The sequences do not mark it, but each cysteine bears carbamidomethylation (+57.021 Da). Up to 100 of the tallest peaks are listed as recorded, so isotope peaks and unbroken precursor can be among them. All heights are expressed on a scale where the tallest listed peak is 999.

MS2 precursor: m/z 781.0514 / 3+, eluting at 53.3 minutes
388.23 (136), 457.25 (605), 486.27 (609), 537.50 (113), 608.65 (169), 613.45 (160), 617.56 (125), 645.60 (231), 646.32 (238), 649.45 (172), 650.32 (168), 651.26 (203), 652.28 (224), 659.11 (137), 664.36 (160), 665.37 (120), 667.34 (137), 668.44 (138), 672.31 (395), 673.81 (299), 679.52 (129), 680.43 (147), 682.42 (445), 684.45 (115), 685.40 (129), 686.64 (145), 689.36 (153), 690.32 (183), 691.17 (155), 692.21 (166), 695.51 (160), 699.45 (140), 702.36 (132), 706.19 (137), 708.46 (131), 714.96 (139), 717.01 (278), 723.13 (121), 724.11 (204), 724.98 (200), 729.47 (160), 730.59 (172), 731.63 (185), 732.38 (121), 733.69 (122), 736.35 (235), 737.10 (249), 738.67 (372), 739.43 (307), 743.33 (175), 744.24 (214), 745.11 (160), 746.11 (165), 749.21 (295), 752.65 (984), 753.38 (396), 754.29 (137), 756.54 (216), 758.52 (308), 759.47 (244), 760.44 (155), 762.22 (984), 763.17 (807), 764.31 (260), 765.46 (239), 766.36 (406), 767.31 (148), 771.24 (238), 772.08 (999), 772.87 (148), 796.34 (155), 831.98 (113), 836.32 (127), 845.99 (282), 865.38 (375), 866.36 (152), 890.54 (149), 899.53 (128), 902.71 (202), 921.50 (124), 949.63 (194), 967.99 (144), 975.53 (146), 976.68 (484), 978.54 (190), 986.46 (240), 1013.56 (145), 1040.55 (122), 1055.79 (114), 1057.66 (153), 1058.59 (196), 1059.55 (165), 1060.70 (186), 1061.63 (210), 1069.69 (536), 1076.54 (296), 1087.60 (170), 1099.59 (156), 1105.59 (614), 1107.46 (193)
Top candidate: KNYEEQEISLEIVDNFWGK (confidence 99%)
Modifications: none
Theoretical neutral mass: 2340.1274 Da
Mass error: +2.1 ppm
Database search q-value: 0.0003
Fragment matches: y5 651.26; y6 766.36; y7 865.38; y8 978.54; b5 664.36; b7 921.50; b11²⁺ 682.42; b12²⁺ 738.67; b14²⁺ 845.99; b16²⁺ 976.68; b17²⁺ 1069.69; y6 13C 767.31; y7 13C 866.36

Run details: Conditions of this sample: run type: standard; material: synthetic tryptic peptide pool. Spectra from Orbitrap Fusion ETD, fragmentation method CID. Expect fragment mass errors of up to 0.5 m/z. Sample: chemically synthesised peptides.